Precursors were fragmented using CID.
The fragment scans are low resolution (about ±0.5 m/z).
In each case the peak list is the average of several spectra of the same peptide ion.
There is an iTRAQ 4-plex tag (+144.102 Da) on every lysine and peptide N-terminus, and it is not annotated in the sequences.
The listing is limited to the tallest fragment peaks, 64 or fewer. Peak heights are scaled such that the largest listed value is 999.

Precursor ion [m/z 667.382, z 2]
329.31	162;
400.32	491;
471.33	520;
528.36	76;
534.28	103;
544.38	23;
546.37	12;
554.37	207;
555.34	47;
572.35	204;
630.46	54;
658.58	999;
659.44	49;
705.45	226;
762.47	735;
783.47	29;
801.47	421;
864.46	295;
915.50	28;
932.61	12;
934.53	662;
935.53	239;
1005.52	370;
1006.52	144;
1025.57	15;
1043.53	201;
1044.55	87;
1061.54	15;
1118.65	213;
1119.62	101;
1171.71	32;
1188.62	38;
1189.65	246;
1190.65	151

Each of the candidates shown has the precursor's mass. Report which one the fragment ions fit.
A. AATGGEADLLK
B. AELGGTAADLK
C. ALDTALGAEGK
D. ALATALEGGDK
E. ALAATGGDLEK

E

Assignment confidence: secure
Marked peaks: b2 at 329.31, b3 at 400.32, b4 at 471.33, a5 at 544.38, b5-18 at 554.37, b5-18 M+1 at 555.34, b5 at 572.35, y4-18 at 630.46, precursor-18^2 at 658.58, y5 at 705.45, y6 at 762.47, b8-18 at 783.47, b8 at 801.47, y8 at 934.53, y8 M+1 at 935.53, y9 at 1005.52, y9 M+1 at 1006.52, b10-18 at 1025.57, b10 at 1043.53, b10 M+1 at 1044.55, y10 at 1118.65, y10 M+1 at 1119.62